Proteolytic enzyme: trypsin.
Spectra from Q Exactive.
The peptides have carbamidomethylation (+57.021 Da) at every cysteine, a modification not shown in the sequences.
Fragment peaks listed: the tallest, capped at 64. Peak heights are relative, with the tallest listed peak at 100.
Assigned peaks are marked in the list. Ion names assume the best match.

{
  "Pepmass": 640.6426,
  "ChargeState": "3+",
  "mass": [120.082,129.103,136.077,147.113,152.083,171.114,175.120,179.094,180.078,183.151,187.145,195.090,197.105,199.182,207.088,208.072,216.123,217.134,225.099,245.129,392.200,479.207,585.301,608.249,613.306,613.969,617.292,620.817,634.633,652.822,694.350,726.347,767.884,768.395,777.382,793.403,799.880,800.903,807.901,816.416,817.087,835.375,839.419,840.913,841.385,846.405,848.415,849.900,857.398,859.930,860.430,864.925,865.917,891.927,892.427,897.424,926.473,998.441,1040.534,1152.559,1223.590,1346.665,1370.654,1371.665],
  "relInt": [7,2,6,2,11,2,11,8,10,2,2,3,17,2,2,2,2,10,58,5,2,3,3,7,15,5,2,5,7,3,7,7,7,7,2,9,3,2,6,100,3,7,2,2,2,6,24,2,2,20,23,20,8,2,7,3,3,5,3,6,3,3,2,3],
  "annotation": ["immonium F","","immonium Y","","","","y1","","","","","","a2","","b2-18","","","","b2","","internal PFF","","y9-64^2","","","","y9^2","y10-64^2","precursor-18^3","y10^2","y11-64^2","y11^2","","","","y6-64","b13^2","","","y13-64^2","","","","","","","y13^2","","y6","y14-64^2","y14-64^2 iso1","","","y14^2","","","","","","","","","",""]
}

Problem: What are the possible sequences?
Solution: HSPFFAGYRPQFYM[Oxidation]R - 99%

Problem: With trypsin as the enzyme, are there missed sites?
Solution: None.

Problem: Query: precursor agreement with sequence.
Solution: Calc. m/z 640.6385, error +6.4 ppm.

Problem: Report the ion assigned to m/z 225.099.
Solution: Ion b2 is the peak at m/z 225.099: the first 2 residues (HS), charge 1+.

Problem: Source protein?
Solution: Elongation factor Tu, chloroplastic (TUFA, P17745), residues 397 to 411 (other genes whose proteins hold it: 1).